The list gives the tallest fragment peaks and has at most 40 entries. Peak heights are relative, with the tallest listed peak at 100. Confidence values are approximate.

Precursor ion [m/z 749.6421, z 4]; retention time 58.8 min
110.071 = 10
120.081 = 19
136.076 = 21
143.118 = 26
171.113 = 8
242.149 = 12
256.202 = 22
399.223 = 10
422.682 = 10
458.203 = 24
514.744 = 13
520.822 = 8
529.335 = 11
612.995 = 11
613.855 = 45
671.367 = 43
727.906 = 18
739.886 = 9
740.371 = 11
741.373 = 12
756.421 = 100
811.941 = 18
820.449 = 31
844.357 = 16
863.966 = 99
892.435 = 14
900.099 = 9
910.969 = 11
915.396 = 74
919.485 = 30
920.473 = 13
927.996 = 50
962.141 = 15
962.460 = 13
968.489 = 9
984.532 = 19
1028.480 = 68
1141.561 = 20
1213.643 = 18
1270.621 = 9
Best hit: (cam)-FAHTNSEALLQSQGIDGEGVVLFRPPR (20%); FAH(cam)TNSEALLQSQGIDGEGVVLFRPPR (15%)
Ions assigned (first sequence): y14²⁺ at 756.421 | y16²⁺ at 863.966 | b8 at 915.396 | b9 at 1028.480 | y17²⁺ at 927.996 | y11²⁺ at 613.855 | y12²⁺ at 671.367 | y15²⁺ at 820.449 | y17-NH3²⁺ at 919.485 | int. GI-CO at 143.118 | b8²⁺ at 458.203 | b10 at 1141.561 | y18²⁺ at 984.532 | immonium F at 120.081 | y15-NH3²⁺ at 811.941 | y13²⁺ at 727.906 | b7 at 844.357 | b9²⁺ at 514.744 | int. LQ at 242.149 | b7²⁺ at 422.682 | immonium H at 110.071 | int. GI at 171.113 | y9²⁺ at 520.822

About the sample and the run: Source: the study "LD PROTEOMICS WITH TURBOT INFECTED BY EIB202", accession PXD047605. The sample under study is from Scophthalmus maximus. Recorded for this sample: material: liver lipid droplets; time: 48 hours post-injection; treatment: PBS injection (control). Digested with trypsin. Which instrument and fragmentation? Q Exactive HF and HCD.